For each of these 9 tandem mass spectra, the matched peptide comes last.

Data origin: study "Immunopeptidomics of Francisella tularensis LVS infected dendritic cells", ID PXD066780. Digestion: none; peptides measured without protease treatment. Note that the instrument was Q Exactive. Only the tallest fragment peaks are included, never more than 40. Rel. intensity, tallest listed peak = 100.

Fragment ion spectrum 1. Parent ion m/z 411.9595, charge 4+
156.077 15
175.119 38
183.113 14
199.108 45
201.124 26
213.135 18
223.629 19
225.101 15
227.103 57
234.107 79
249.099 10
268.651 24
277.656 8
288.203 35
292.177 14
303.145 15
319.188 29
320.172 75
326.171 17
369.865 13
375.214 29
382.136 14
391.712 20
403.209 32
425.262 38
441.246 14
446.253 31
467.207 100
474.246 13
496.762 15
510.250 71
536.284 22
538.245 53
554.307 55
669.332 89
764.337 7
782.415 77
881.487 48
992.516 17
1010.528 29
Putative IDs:
1. RYM(+15.99)APEVLDEHIR, probability 99%
Mass error: -0.0 ppm | Explained intensity: 85% | Stretches of unproven order: R1-Y2
Peaks accounted for:
156.077 15 ?
175.119 38 y(1)
183.113 14 ?
199.108 45 int. PE-CO
201.124 26 ?
213.135 18 y(3)²⁺
223.629 19 ?
225.101 15 b(3)-H2O²⁺
227.103 57 int. PE
234.107 79 b(3)²⁺
249.099 10 ?
268.651 24 y(4)-H2O²⁺
277.656 8 y(4)²⁺
288.203 35 y(2)
292.177 14 a(2)
303.145 15 b(2)-NH3
319.188 29 ?
320.172 75 b(2)
326.171 17 int. PEV
369.865 13 y(9)³⁺
375.214 29 ?
382.136 14 int. DEH
391.712 20 y(6)²⁺
403.209 32 b(3)-CH4SO
425.262 38 y(3)
441.246 14 y(7)²⁺
446.253 31 ?
467.207 100 b(3)
474.246 13 b(4)-CH4SO
496.762 15 y(8)-H2O²⁺
510.250 71 a(4)
536.284 22 ?
538.245 53 b(4)
554.307 55 y(4)
669.332 89 y(5)
764.337 7 b(6)
782.415 77 y(6)
881.487 48 y(7)
992.516 17 y(8)-H2O
1010.528 29 y(8)

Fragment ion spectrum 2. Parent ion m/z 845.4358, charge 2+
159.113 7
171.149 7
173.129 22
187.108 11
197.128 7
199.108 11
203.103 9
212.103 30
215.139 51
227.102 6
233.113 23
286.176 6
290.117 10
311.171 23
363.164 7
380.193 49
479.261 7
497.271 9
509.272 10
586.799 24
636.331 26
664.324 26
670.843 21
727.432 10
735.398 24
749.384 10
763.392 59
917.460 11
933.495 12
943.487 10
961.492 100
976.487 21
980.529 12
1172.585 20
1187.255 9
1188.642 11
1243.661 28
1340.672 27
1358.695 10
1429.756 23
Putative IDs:
1. TGMAFRVPTPNVSVVD, probability 99%
Mass error: +0.9 ppm | Explained intensity: 63% | Stretches of unproven order: T1-M3, A4-R6, P8-T9, P10-N11, V15-D16
Peaks accounted for:
159.113 7 int. VS-CO
171.149 7 ?
173.129 22 ?
187.108 11 int. VS
197.128 7 int. VP
199.108 11 int. PT
203.103 9 ?
212.103 30 int. PN
215.139 51 ?
227.102 6 ?
233.113 23 y(2)
286.176 6 int. VSV
290.117 10 b(3)
311.171 23 int. PNV
363.164 7 ?
380.193 49 ?
479.261 7 ?
497.271 9 int. PNVSV
509.272 10 int. PTPNV
586.799 24 b(11)²⁺
636.331 26 b(12)²⁺
664.324 26 b(6)
670.843 21 b(13)-H2O²⁺
727.432 10 ?
735.398 24 a(7)
749.384 10 ?
763.392 59 b(7)
917.460 11 ?
933.495 12 a(9)
943.487 10 b(9)-H2O
961.492 100 b(9)
976.487 21 ?
980.529 12 ?
1172.585 20 b(11)
1187.255 9 ?
1188.642 11 ?
1243.661 28 ?
1340.672 27 b(13)-H2O
1358.695 10 b(13)
1429.756 23 ?

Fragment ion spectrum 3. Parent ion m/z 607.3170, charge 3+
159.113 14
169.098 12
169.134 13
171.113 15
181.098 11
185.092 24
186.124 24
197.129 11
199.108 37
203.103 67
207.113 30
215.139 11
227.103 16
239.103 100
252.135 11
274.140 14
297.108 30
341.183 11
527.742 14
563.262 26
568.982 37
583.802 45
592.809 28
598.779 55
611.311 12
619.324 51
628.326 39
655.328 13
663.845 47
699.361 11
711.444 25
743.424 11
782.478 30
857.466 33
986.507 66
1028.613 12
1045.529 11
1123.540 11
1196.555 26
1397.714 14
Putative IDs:
1. NVM(+15.99)RIINEPTAAAIAYG, probability 99%
Mass error: -0.4 ppm | Explained intensity: 53% | Stretches of unproven order: N1-I6, P9-T10, I14-A15, Y16-G17
Peaks accounted for:
159.113 14 ?
169.098 12 ?
169.134 13 ?
171.113 15 int. PT-CO
181.098 11 int. PT-H2O
185.092 24 ?
186.124 24 a(2)
197.129 11 ?
199.108 37 int. PT
203.103 67 ?
207.113 30 ?
215.139 11 ?
227.103 16 int. EP
239.103 100 y(2)
252.135 11 ?
274.140 14 ?
297.108 30 ?
341.183 11 int. PTAA
527.742 14 ?
563.262 26 ?
568.982 37 ?
583.802 45 b(10)-H2O²⁺
592.809 28 b(10)²⁺
598.779 55 ?
611.311 12 ?
619.324 51 b(11)-H2O²⁺
628.326 39 b(11)²⁺
655.328 13 b(12)-NH3²⁺
663.845 47 b(12)²⁺
699.361 11 b(13)²⁺
711.444 25 ?
743.424 11 b(6)
782.478 30 ?
857.466 33 b(7)
986.507 66 b(8)
1028.613 12 ?
1045.529 11 ?
1123.540 11 ?
1196.555 26 ?
1397.714 14 b(13)

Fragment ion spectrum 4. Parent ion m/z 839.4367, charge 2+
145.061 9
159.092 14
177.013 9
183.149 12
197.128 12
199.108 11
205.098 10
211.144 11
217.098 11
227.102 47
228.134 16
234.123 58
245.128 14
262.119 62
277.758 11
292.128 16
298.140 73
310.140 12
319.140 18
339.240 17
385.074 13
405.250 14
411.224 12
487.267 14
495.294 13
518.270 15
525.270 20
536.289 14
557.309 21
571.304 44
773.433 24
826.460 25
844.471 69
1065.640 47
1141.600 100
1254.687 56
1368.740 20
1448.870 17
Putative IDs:
1. FPIKWTAPEAINFGS, probability 90%
Mass error: +1.6 ppm | Explained intensity: 80% | Stretches of unproven order: F1-P2, I3-T6, P8-A10, F13-S15
Peaks accounted for:
145.061 9 y(2)-H2O
159.092 14 imm(W)
177.013 9 ?
183.149 12 int. PI-CO
197.128 12 ?
199.108 11 int. PE-CO
205.098 10 int. FG
211.144 11 int. PI
217.098 11 ?
227.102 47 int. PE
228.134 16 int. IN
234.123 58 int. NF-CO
245.128 14 b(2)
262.119 62 int. NF
277.758 11 ?
292.128 16 y(3)-H2O
298.140 73 int. APE
310.140 12 y(3)
319.140 18 int. NFG
339.240 17 int. PIK
385.074 13 ?
405.250 14 ?
411.224 12 int. PEAI
487.267 14 int. KWTA
495.294 13 ?
518.270 15 ?
525.270 20 int. PEAIN
536.289 14 ?
557.309 21 ?
571.304 44 b(10)²⁺
773.433 24 b(6)
826.460 25 b(7)-H2O
844.471 69 b(7)
1065.640 47 ?
1141.600 100 b(10)
1254.687 56 b(11)
1368.740 20 b(12)
1448.870 17 ?

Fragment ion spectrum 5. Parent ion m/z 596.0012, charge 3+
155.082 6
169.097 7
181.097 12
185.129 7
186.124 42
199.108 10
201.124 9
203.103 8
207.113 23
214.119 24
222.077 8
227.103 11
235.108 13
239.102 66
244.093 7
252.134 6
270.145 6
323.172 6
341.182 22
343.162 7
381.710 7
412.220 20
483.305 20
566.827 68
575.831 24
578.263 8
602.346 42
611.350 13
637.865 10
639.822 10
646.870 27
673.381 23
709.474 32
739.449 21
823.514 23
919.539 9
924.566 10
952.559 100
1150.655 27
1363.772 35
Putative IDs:
1. NVLRIINEPTAAAIAYG, probability 99%
Mass error: +1.8 ppm | Explained intensity: 87% | Stretches of unproven order: N1-V2, L3-R4, P9-T10, I14-A15, Y16-G17
Peaks accounted for:
155.082 6 ?
169.097 7 ?
181.097 12 int. PT-H2O
185.129 7 int. AI
186.124 42 a(2)
199.108 10 int. PT
201.124 9 ?
203.103 8 ?
207.113 23 int. AY-CO
214.119 24 b(2)
222.077 8 ?
227.103 11 int. EP
235.108 13 int. AY
239.102 66 y(2)
244.093 7 int. NE
252.134 6 int. PTA-H2O
270.145 6 int. PTA
323.172 6 ?
341.182 22 int. PTAA
343.162 7 ?
381.710 7 ?
412.220 20 int. PTAAA
483.305 20 b(4)
566.827 68 b(10)-H2O²⁺
575.831 24 b(10)²⁺
578.263 8 ?
602.346 42 b(11)-H2O²⁺
611.350 13 b(11)²⁺
637.865 10 b(12)-H2O²⁺
639.822 10 ?
646.870 27 b(12)²⁺
673.381 23 b(13)-H2O²⁺
709.474 32 b(6)
739.449 21 ?
823.514 23 b(7)
919.539 9 ?
924.566 10 a(8)
952.559 100 b(8)
1150.655 27 b(10)
1363.772 35 b(13)

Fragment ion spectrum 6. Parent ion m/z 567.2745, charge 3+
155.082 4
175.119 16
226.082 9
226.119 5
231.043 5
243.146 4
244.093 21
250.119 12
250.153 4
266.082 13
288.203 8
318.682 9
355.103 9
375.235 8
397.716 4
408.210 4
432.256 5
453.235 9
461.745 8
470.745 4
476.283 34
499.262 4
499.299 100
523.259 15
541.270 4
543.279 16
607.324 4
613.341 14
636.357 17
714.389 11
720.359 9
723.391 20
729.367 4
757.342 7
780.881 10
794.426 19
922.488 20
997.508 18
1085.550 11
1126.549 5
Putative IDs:
1. DQENKYQASHPNLR, probability 99%
Mass error: -3.4 ppm | Explained intensity: 61% | Stretches of unproven order: D1-Q2, E3-N4, P11-N12
Peaks accounted for:
155.082 4 ?
175.119 16 y(1)
226.082 9 b(2)-H2O
226.119 5 ?
231.043 5 ?
243.146 4 int. NK
244.093 21 b(2)
250.119 12 ?
250.153 4 y(4)²⁺
266.082 13 ?
288.203 8 y(2)
318.682 9 y(5)²⁺
355.103 9 ?
375.235 8 ?
397.716 4 y(7)²⁺
408.210 4 ?
432.256 5 ?
453.235 9 y(8)-NH3²⁺
461.745 8 y(8)²⁺
470.745 4 ?
476.283 34 ?
499.262 4 ?
499.299 100 y(4)
523.259 15 ?
541.270 4 ?
543.279 16 y(9)²⁺
607.324 4 y(10)²⁺
613.341 14 ?
636.357 17 y(5)
714.389 11 ?
720.359 9 y(12)-NH3²⁺
723.391 20 y(6)
729.367 4 ?
757.342 7 ?
780.881 10 ?
794.426 19 y(7)
922.488 20 y(8)
997.508 18 ?
1085.550 11 y(9)
1126.549 5 ?

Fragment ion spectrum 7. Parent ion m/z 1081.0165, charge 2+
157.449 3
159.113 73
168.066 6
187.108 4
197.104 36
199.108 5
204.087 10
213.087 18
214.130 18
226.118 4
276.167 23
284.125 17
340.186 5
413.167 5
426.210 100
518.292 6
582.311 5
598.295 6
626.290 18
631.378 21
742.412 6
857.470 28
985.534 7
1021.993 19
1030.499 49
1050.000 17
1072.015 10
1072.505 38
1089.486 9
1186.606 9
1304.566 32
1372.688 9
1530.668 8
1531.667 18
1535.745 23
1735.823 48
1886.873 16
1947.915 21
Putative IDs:
1. GRPDAEYWNSQPEILERT, probability 99%
Mass error: -2.4 ppm | Explained intensity: 71% | Stretches of unproven order: G1-R2, P3-D4, A5-E6, P12-E13, L15-E16, R17-T18
Peaks accounted for:
157.449 3 ?
159.113 73 ?
168.066 6 ?
187.108 4 ?
197.104 36 b(2)-NH3
199.108 5 ?
204.087 10 ?
213.087 18 int. PD
214.130 18 b(2)
226.118 4 int. QP
276.167 23 y(2)
284.125 17 int. PDA
340.186 5 int. PEI
413.167 5 int. PDAE
426.210 100 b(4)
518.292 6 y(4)
582.311 5 int. PEILE
598.295 6 a(6)
626.290 18 b(6)
631.378 21 y(5)
742.412 6 y(6)-H2O
857.470 28 y(7)
985.534 7 y(8)
1021.993 19 ?
1030.499 49 ?
1050.000 17 ?
1072.015 10 parent-H2O²⁺
1072.505 38 parent-NH3²⁺
1089.486 9 b(9)
1186.606 9 y(10)
1304.566 32 b(11)
1372.688 9 y(11)
1530.668 8 b(13)
1531.667 18 ?
1535.745 23 y(12)
1735.823 48 y(14)
1886.873 16 ?
1947.915 21 y(16)

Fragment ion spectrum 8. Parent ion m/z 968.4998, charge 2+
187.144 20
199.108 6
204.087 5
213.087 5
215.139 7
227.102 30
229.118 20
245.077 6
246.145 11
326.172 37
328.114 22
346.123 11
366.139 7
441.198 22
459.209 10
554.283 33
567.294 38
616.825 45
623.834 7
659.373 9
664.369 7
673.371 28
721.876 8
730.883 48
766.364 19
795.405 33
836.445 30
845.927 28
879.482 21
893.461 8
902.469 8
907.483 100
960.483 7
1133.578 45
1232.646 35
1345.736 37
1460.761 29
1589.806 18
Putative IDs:
1. VGTKRYMAPEVLDETIN, probability 99%
Mass error: +4.1 ppm | Explained intensity: 91% | Stretches of unproven order: V1-M7, P9-E10
Peaks accounted for:
187.144 20 int. TI-CO
199.108 6 int. PE-CO
204.087 5 ?
213.087 5 ?
215.139 7 int. TI
227.102 30 int. PE
229.118 20 y(2)-NH3
245.077 6 int. DE
246.145 11 y(2)
326.172 37 int. PEV
328.114 22 int. DET-H2O
346.123 11 int. DET
366.139 7 ?
441.198 22 ?
459.209 10 y(4)-NH3
554.283 33 int. PEVLD
567.294 38 b(10)²⁺
616.825 45 b(11)²⁺
623.834 7 ?
659.373 9 ?
664.369 7 b(12)-H2O²⁺
673.371 28 b(12)²⁺
721.876 8 b(13)-H2O²⁺
730.883 48 b(13)²⁺
766.364 19 ?
795.405 33 b(14)²⁺
836.445 30 b(7)
845.927 28 b(15)²⁺
879.482 21 a(8)
893.461 8 b(16)-H2O²⁺
902.469 8 b(16)²⁺
907.483 100 b(8)
960.483 7 ?
1133.578 45 b(10)
1232.646 35 b(11)
1345.736 37 b(12)
1460.761 29 b(13)
1589.806 18 b(14)

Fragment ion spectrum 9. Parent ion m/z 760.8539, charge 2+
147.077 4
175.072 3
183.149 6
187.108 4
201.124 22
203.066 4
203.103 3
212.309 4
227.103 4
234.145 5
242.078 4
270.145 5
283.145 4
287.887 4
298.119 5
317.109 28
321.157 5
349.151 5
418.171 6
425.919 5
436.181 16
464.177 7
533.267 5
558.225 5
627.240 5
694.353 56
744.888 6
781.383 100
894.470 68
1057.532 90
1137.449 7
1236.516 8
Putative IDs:
1. DSGGFYISPRSTFS, probability 90%
Mass error: -0.7 ppm | Explained intensity: 81% | Stretches of unproven order: D1-S2, P9-S14
Peaks accounted for:
147.077 4 ?
175.072 3 a(2)
183.149 6 ?
187.108 4 ?
201.124 22 int. IS
203.066 4 b(2)
203.103 3 ?
212.309 4 ?
227.103 4 ?
234.145 5 ?
242.078 4 b(3)-H2O
270.145 5 ?
283.145 4 ?
287.887 4 ?
298.119 5 ?
317.109 28 b(4)
321.157 5 ?
349.151 5 int. SGGF
418.171 6 ?
425.919 5 ?
436.181 16 a(5)
464.177 7 b(5)
533.267 5 ?
558.225 5 ?
627.240 5 b(6)
694.353 56 y(6)
744.888 6 ?
781.383 100 y(7)
894.470 68 y(8)
1057.532 90 y(9)
1137.449 7 ?
1236.516 8 ?